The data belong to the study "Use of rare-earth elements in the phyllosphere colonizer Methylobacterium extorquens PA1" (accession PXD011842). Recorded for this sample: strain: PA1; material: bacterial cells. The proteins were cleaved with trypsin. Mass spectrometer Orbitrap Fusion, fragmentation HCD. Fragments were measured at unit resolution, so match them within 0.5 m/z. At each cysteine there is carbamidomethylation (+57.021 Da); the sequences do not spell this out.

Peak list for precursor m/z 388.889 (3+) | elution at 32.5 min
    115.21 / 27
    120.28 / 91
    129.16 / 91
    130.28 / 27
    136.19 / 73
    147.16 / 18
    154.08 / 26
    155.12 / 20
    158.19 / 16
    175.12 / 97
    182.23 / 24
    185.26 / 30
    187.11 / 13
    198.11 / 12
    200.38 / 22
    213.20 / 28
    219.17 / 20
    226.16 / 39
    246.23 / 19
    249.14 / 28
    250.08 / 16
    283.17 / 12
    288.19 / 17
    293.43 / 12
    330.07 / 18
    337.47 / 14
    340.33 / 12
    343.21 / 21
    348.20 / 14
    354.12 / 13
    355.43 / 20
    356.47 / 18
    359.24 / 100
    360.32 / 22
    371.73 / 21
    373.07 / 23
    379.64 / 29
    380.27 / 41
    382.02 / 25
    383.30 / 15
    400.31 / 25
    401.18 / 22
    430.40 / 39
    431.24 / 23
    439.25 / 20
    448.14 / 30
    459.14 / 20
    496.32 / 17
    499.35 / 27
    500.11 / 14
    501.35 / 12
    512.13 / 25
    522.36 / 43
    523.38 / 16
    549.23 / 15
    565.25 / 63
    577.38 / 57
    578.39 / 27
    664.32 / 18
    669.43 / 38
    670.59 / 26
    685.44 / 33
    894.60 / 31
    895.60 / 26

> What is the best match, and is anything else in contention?
AAKPQFYLAR - 0.99

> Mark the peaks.
y3: 359.24
y1: 175.12
immonium F: 120.28
immonium Y: 136.19
y4: 522.36
y5: 669.43
y7: 894.60
y7(2+): 448.14
y8(2+): 512.13
y3 M+1: 360.32
y2: 246.23
b5: 496.32
y4 M+1: 523.38
a4: 340.33

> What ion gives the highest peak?
The annotation at m/z 359.24 is y3, which stands for the last 3 residues (LAR), charge 1+.

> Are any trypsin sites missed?
It has none.